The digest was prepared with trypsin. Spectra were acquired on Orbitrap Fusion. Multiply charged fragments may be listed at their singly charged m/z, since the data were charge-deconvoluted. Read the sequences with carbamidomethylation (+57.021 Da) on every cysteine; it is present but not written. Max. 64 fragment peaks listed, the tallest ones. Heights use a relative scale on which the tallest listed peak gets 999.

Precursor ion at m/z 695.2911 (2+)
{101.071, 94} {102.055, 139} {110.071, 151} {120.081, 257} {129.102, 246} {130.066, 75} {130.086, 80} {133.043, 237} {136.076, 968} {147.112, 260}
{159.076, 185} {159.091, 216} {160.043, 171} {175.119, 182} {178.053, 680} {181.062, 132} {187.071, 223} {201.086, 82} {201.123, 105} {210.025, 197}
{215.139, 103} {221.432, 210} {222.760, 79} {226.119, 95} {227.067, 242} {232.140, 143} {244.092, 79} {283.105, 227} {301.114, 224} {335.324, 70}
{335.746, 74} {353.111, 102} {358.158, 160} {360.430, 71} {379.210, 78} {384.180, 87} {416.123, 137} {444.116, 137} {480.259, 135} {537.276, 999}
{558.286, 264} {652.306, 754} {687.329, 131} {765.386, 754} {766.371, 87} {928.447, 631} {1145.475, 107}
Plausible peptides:
1. EDGCYLDGTFGR: 99%
Mods: only the fixed ones
Molecular formula: C58H84N16O22S
Calculated monoisotopic mass: 1388.5667 Da
Backbone bonds with an ion: 8 of 11
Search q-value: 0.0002
Residues whose order the peaks leave open: E1-C4
Labelled peaks: 102.055: a1 | 120.081: imm. F | 133.043: imm. C(cam) | 136.076: imm. Y | 159.076: GT internal | 175.119: y1 | 227.067: b2-H2O | 232.140: y2 | 379.210: y3 | 444.116: b4-H2O | 480.259: y4 | 537.276: y5 | 652.306: y6 | 765.386: y7 | 928.447: y8